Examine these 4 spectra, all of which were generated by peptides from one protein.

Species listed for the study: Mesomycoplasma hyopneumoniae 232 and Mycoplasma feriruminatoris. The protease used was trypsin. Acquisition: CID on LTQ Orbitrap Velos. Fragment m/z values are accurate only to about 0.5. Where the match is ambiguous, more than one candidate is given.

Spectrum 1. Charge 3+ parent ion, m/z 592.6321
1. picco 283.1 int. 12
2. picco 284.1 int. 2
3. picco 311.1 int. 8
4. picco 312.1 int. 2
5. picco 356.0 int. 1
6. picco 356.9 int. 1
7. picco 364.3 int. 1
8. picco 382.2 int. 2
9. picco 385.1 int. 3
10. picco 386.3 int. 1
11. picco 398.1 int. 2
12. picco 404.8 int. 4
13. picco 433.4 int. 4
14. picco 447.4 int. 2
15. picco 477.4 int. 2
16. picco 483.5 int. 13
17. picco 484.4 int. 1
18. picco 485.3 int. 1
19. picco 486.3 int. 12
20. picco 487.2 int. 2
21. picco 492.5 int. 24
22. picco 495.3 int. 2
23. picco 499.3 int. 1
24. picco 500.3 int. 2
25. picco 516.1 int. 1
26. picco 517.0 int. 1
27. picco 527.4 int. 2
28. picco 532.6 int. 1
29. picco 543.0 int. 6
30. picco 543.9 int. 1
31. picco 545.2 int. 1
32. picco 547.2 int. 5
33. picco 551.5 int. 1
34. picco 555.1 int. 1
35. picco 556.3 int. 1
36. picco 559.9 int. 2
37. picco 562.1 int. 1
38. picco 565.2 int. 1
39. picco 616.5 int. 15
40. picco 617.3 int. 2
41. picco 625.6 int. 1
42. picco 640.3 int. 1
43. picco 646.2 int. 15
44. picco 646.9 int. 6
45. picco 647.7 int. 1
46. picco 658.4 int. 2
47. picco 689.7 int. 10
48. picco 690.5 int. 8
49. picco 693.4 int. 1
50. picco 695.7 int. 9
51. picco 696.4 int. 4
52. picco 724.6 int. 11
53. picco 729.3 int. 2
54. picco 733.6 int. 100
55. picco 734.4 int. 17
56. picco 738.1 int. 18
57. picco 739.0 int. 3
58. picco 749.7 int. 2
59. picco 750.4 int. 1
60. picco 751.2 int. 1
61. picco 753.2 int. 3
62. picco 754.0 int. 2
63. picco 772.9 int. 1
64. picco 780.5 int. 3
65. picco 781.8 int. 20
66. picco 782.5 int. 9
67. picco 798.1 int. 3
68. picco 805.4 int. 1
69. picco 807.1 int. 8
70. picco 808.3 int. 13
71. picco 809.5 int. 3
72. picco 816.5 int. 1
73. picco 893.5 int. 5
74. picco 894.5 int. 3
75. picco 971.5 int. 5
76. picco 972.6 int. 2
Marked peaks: 808.3 -> y7, 404.8 -> y7++, 971.5 -> y8, 486.3 -> y8++, 543.0 -> y9++, 616.5 -> y10++, 689.7 -> y11++, 733.6 -> y12++, 311.1 -> b2, 398.1 -> b3, 724.6 -> y12-H2O++, 283.1 -> a2, 809.5 -> y7 M+1, 972.6 -> y8 M+1
Rank 1: YFSFFIYPHLQGEK 0.99

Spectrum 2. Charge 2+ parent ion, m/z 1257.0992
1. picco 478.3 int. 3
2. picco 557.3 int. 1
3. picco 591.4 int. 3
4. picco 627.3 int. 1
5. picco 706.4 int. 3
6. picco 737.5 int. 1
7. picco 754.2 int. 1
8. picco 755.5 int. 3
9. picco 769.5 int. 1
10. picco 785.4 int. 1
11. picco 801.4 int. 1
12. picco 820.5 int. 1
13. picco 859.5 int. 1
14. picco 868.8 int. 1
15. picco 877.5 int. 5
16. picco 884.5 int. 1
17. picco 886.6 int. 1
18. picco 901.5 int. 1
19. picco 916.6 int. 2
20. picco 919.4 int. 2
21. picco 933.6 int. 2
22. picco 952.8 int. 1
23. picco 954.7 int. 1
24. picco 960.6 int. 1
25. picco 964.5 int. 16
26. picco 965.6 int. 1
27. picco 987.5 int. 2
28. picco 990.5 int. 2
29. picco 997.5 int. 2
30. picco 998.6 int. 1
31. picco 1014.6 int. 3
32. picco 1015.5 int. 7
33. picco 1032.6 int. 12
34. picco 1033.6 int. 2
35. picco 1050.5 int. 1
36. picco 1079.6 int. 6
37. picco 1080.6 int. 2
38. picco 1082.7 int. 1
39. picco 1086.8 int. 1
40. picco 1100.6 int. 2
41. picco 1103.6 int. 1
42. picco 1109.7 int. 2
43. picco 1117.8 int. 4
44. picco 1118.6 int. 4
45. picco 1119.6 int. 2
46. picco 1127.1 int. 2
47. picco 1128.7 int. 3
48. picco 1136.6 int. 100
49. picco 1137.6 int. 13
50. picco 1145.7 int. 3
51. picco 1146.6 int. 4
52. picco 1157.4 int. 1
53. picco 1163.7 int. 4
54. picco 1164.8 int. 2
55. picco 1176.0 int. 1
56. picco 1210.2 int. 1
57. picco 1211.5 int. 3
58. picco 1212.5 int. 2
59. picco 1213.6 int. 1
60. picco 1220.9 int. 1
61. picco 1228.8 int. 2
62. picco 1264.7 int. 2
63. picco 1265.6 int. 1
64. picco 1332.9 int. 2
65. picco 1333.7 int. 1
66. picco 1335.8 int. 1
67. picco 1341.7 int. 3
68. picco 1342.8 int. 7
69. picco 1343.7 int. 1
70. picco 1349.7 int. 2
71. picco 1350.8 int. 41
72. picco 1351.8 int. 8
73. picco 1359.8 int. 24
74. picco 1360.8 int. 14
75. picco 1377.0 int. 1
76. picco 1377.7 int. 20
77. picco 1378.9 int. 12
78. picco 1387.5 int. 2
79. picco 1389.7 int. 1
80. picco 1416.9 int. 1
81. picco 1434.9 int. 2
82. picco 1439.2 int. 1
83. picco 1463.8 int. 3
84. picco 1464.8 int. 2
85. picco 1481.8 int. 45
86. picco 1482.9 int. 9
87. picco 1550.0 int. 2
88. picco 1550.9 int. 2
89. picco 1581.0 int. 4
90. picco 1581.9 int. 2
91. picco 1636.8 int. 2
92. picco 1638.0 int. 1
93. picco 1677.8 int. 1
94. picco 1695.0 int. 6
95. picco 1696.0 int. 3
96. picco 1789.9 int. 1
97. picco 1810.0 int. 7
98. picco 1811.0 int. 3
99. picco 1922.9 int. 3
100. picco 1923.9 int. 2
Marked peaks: 478.3 -> y4, 706.4 -> y6, 877.5 -> y8, 964.5 -> y9, 1079.6 -> y10, 1136.6 -> y11, 1350.8 -> y13, 1481.8 -> y14, 1581.0 -> y15, 1695.0 -> y16, 1810.0 -> y17, 1032.6 -> b9, 1163.7 -> b10, 1377.7 -> b12, 1434.9 -> b13, 1636.8 -> b15, 1118.6 -> y11-H2O, 1463.8 -> y14-H2O, 916.6 -> b8-NH3, 1014.6 -> b9-H2O, 1015.5 -> b9-NH3, 1145.7 -> b10-H2O, 1146.6 -> b10-NH3, 1359.8 -> b12-H2O, 965.6 -> y9 M+1, 1033.6 -> b9 M+1, 1080.6 -> y10 M+1, 1137.6 -> y11 M+1, 1164.8 -> b10 M+1, 1351.8 -> y13 M+1, 1360.8 -> b12-H2O M+1, 1378.9 -> b12 M+1, 1482.9 -> y14 M+1, 1581.9 -> y15 M+1, 1638.0 -> b15 M+1, 1696.0 -> y16 M+1, 1811.0 -> y17 M+1
Rank 1: IFQSDLDNVMTIGDSGNDLSMLK 0.99

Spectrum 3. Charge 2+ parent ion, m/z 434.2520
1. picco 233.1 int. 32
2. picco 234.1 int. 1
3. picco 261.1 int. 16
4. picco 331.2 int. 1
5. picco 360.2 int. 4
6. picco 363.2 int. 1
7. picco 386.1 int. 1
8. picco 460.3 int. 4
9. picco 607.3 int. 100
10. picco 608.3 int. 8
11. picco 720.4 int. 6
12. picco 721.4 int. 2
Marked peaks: 331.2 -> y3, 460.3 -> y4, 607.3 -> y5, 720.4 -> y6, 261.1 -> b2, 721.4 -> b6, 233.1 -> a2, 608.3 -> y5 M+1
Rank 1: FLFEIAK 0.99

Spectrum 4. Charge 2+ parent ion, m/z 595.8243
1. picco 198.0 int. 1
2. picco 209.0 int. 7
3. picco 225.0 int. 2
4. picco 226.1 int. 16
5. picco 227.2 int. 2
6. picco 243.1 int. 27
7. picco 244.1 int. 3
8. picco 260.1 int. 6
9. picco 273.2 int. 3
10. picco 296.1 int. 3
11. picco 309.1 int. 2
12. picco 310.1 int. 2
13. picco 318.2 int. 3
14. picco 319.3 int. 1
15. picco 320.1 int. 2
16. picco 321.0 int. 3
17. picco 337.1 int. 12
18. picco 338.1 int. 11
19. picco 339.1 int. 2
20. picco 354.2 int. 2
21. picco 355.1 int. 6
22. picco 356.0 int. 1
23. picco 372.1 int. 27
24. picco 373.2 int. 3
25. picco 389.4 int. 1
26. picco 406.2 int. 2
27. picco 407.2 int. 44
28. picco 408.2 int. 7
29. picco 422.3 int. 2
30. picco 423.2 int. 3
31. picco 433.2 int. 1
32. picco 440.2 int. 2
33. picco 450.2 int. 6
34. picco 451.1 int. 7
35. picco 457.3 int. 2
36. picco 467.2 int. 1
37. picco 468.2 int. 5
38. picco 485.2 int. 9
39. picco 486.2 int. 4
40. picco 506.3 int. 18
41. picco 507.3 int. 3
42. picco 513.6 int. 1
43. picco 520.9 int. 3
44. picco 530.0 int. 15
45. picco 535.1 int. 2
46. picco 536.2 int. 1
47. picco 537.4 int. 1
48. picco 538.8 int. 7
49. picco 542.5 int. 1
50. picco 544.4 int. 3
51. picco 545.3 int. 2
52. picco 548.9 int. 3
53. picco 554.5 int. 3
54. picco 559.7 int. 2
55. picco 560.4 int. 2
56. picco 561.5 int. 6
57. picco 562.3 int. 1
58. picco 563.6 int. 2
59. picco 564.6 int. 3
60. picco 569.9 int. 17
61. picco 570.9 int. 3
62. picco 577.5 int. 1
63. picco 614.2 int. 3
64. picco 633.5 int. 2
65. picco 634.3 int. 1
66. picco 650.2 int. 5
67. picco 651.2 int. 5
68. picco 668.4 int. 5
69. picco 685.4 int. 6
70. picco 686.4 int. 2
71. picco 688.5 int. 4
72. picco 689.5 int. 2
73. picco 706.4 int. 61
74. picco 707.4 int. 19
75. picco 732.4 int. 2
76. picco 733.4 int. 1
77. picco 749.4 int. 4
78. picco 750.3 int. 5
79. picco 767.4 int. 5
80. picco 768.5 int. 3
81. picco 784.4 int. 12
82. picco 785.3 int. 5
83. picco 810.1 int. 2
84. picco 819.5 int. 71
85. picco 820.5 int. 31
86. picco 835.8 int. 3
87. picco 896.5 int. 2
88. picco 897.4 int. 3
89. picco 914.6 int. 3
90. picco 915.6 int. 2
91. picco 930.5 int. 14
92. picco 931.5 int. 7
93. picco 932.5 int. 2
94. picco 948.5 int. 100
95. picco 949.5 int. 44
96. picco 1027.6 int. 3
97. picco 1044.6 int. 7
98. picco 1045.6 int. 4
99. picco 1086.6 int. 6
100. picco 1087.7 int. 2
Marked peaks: 260.1 -> y2, 407.2 -> y3, 506.3 -> y4, 706.4 -> y6, 819.5 -> y7, 948.5 -> y8, 243.1 -> b2, 372.1 -> b3, 485.2 -> b4, 614.2 -> b5, 685.4 -> b6, 784.4 -> b7, 1044.6 -> b9, 688.5 -> y6-H2O, 930.5 -> y8-H2O, 530.0 -> y9-H2O++, 226.1 -> b2-NH3, 355.1 -> b3-NH3, 468.2 -> b4-NH3, 668.4 -> b6-NH3, 767.4 -> b7-NH3, 1027.6 -> b9-NH3, 356.0 -> b3-NH3 M+1, 373.2 -> b3 M+1, 408.2 -> y3 M+1, 486.2 -> b4 M+1, 507.3 -> y4 M+1, 686.4 -> b6 M+1, 689.5 -> y6-H2O M+1, 707.4 -> y6 M+1, 768.5 -> b7-NH3 M+1, 785.3 -> b7 M+1, 820.5 -> y7 M+1, 949.5 -> y8 M+1, 1045.6 -> b9 M+1
Rank 1: NQELEAVFIK 0.99

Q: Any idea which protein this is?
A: Cof-type HAD-IIB family hydrolase (mhp483, Q600H2, Mesomycoplasma hyopneumoniae).

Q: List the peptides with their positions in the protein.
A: FLFEIAK (92-98), YFSFFIYPHLQGEK (121-134), NQELEAVFIK (168-177), IFQSDLDNVMTIGDSGNDLSMLK (200-222).

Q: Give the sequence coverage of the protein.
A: Coverage 20% (54/267 residues).